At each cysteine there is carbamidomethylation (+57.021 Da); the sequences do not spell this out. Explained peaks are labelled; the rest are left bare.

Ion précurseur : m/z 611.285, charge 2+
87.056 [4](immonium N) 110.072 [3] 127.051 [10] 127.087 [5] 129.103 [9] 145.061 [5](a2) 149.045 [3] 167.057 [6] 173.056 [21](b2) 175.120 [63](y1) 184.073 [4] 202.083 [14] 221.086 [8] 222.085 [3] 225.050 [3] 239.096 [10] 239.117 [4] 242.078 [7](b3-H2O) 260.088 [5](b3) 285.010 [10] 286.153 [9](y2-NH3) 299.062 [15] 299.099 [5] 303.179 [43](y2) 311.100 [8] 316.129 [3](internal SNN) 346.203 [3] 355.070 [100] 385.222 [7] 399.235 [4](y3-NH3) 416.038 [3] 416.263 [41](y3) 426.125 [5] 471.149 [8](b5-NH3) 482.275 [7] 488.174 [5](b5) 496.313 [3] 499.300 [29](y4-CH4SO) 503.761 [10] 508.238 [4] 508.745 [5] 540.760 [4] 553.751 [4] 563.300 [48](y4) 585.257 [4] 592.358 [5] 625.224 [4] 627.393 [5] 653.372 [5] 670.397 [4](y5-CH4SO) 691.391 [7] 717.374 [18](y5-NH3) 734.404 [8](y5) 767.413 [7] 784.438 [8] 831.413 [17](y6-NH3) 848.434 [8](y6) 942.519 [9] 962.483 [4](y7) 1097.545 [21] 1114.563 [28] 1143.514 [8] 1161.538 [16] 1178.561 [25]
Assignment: GDSNNK(carb)M(ox)LQR - 90%
Mods: carbamylation on K6 and oxidation on M7; Theoretical neutral mass: 1220.5568 Da; Backbone bonds with an ion: 8 of 9; Observed mass: 1220.555 Da

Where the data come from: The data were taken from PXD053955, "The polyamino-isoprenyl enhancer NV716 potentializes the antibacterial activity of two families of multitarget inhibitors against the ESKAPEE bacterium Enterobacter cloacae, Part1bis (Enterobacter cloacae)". Sampled organism(s): Enterobacter cloacae. Conditions of this sample: strain: ATCC 23355; material: cell lysate; extract: streptavidin enrichment of click-labelled proteins. Cleaved with trypsin. Instrument = Q Exactive Plus. Peaks come from MaxQuant's processed lists, in which most multiply charged fragments are given as 1+.